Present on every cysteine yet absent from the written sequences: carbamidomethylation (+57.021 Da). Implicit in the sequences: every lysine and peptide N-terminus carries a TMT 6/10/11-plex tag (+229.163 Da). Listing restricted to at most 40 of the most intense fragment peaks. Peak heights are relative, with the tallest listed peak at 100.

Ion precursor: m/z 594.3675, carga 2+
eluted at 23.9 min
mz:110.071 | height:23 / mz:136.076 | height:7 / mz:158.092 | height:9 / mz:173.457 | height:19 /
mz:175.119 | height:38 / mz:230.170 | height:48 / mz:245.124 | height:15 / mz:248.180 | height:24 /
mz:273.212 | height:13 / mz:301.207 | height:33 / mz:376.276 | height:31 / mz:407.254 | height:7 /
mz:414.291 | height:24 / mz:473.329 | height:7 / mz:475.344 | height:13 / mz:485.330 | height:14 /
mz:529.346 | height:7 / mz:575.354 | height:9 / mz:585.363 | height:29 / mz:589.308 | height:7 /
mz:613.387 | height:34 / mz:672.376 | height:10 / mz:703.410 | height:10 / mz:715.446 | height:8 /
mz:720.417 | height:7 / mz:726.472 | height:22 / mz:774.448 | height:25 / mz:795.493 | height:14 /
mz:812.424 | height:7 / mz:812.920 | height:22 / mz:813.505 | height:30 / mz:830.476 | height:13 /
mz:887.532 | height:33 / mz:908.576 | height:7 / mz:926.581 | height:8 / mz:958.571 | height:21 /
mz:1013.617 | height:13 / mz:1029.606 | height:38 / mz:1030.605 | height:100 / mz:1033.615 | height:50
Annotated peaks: 175.119 -> y1; 575.354 -> y5; 703.410 -> y6; 774.448 -> y7; 887.532 -> y8; 301.207 -> b1; 414.291 -> b2; 485.330 -> b3; 613.387 -> b4; 726.472 -> b5; 813.505 -> b6; 926.581 -> b7; 1013.617 -> b8; 158.092 -> y1-NH3; 245.124 -> y2-NH3; 795.493 -> b6-H2O; 908.576 -> b7-H2O; 273.212 -> a1; 585.363 -> precursor-H2O^2; 230.170 -> cleaved tag
Peptide matches:
#1 ALAQLSLSR (confidence 0.99)
Mods: only the fixed ones
Elemental formula: C49[13C]4H95N14[15N]O15
Theoretical neutral mass: 1186.7237 Da
Organism: Homo sapiens
Observed mass: 1186.720 Da
Residues whose order the peaks leave open: none

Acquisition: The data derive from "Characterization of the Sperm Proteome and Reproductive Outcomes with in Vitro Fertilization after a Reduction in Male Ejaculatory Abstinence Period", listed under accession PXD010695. The analysed material came from Homo sapiens. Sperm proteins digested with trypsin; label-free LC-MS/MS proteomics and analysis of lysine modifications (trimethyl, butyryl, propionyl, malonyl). The sample: material: sperm from semen; clinical group: normal. Digestion was done with trypsin. Spectra were recorded on Orbitrap Fusion using HCD fragmentation.